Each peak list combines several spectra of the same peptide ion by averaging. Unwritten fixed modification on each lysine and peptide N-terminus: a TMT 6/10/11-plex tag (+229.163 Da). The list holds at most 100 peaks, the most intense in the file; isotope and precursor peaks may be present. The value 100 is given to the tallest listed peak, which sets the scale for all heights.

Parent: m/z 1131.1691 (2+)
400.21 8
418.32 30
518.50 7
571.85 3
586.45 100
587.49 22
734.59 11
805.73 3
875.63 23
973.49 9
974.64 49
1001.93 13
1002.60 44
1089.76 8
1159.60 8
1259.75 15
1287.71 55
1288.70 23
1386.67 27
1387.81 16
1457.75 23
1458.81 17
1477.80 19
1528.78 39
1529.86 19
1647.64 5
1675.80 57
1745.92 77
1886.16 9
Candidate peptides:
#1 TSVPGIFAIGDVAAFPLK (confident, 99%)
PTMs: only the fixed ones
Interpreted peaks:
400.21 b2-H2O
418.32 b2
586.45 y3
587.49 y3+i
875.63 y6
974.64 y7
1002.60 b8
1089.76 y8
1259.75 y10
1287.71 b11
1288.70 b11+i
1386.67 b12
1387.81 b12+i
1457.75 b13
1458.81 b13+i
1477.80 y12
1528.78 b14
1529.86 b14+i
1675.80 b15
1886.16 b17

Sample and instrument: Organism(s): Zea mays. Which fragmentation method? CID. Low-resolution MS/MS; allow 0.5 m/z on fragment masses.